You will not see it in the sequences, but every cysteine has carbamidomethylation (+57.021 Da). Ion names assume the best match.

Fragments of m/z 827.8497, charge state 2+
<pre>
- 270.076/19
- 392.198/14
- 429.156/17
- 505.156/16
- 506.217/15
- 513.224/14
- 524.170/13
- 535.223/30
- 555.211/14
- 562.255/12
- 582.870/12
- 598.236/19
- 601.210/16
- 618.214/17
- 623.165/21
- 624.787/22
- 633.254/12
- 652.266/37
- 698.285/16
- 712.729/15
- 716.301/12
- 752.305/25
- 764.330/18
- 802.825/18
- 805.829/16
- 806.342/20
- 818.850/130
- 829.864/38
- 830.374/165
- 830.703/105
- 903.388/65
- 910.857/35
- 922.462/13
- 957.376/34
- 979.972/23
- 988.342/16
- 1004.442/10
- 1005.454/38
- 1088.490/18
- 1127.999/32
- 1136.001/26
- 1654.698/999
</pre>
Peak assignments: 506.217 y4; 806.342 y6; 903.388 y7; 1004.442 y8; 752.305 b6; 505.156 b4-H2O; 633.254 b5-H2O; 818.850 parent-H2O 2+
Possible identities:
  EYDDKTPNWDSER | 0.90
Chemical formula: C70H99N19O28
Monoisotopic mass: 1653.6907 Da
Precursor mass error: -3.5 ppm
Intensity explained: 13%
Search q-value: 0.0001
Precursor neutral mass: 1653.685 Da
Residues whose order the peaks leave open: E1-K5, N8-W9, D10-R13

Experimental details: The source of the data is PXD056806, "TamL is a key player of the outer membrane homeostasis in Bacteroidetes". Sample source (organism): Flavobacterium johnsoniae. Experimental condition: medium: CYE medium. Cleavage enzyme: trypsin. Instrument | timsTOF Pro.